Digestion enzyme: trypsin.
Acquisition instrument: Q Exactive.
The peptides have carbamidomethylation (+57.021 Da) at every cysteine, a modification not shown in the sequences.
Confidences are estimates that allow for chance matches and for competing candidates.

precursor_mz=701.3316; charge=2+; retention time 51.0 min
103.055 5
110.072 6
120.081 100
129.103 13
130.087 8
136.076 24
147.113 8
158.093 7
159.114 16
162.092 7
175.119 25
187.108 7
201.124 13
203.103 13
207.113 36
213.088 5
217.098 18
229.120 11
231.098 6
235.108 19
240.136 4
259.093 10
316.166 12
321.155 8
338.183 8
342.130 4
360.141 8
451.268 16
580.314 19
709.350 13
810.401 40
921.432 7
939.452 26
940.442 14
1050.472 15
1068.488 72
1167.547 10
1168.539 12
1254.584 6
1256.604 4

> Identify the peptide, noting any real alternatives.
FSVEETEELYR 0.99

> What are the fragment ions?
120.081 → Imm-F
136.076 → Imm-Y
158.093 → y1-NH3
159.114 → int SV-CO
175.119 → y1
187.108 → int SV
201.124 → int VE-CO
203.103 → int ET-CO
207.113 → a2
213.088 → int ET-H2O
217.098 → b2-H2O
229.120 → int VE
231.098 → int ET
235.108 → b2
259.093 → int EE
316.166 → b3-H2O
321.155 → y2-NH3
338.183 → y2
342.130 → int EET-H2O
360.141 → int EET
451.268 → y3
580.314 → y4
709.350 → y5
810.401 → y6
921.432 → y7-H2O
939.452 → y7
1050.472 → y8-H2O
1068.488 → y8
1167.547 → y9
1254.584 → y10